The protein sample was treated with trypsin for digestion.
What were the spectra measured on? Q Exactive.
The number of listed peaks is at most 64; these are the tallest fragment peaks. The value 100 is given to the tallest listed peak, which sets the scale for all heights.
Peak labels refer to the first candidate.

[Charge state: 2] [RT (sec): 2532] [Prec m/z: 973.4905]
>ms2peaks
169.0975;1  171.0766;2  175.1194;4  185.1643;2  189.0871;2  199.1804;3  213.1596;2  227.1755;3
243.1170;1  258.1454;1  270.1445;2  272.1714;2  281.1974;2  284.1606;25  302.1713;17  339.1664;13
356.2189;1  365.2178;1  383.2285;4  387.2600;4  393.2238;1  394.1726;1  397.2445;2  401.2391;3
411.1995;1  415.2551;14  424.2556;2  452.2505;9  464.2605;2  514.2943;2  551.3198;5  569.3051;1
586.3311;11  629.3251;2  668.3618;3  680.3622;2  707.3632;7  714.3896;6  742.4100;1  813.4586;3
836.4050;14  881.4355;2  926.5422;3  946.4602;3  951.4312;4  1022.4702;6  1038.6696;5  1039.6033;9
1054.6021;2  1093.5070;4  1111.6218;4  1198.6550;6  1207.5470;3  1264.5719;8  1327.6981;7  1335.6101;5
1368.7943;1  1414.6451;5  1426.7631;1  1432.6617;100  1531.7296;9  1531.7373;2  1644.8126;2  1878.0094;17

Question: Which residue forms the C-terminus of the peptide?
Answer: That is arginine (R).

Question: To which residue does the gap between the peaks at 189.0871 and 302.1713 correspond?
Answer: The gap amounts to 113.0842; the matching residue is leucine or isoleucine (L/I) at residue mass 113.0841.

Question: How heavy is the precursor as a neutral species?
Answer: Taking the proton mass 1.00728 off the m/z and then multiplying by 2 gives 1944.966 Da.

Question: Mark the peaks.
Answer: [(175.1194, "y1 +R"), (393.2238, "y3 +AF"), (464.2605, "y4 +A"), (707.3632, "y6 +GW"), (836.4050, "y7 +E"), (951.4312, "y8 +D"), (1022.4702, "y9 +A"), (1093.5070, "y10 +A"), (1207.5470, "y11 +N"), (1264.5719, "y12 +G"), (1335.6101, "y13 +A"), (1432.6617, "y14 +P"), (1531.7296, "y15 +V"), (1644.8126, "y16 +I"), (189.0871, "b2 +ST"), (302.1713, "b3 +I"), (415.2551, "b4 +I"), (1414.6451, "y14-18"), (171.0766, "b2-18"), (284.1606, "b3-18"), (397.2445, "b4-18"), (387.2600, "a4"), (169.0975, "int. PA"), (185.1643, "int. IV-28"), (199.1804, "int. II-28"), (213.1596, "int. IV"), (227.1755, "int. II"), (411.1995, "int. PAGNA")]

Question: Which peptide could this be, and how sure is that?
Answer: STIIVPAGNAADEGWAAFR (confidence 0.99)

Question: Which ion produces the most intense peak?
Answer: m/z 1432.6617 is identified as y14, representing the last 14 residues (PAGNAADEGWAAFR), charge 1+.

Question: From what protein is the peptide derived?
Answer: Transcription factor Pur-alpha 1 (PHYPA_021646, A0A2K1J2P9, Physcomitrium patens), residues 110 to 128.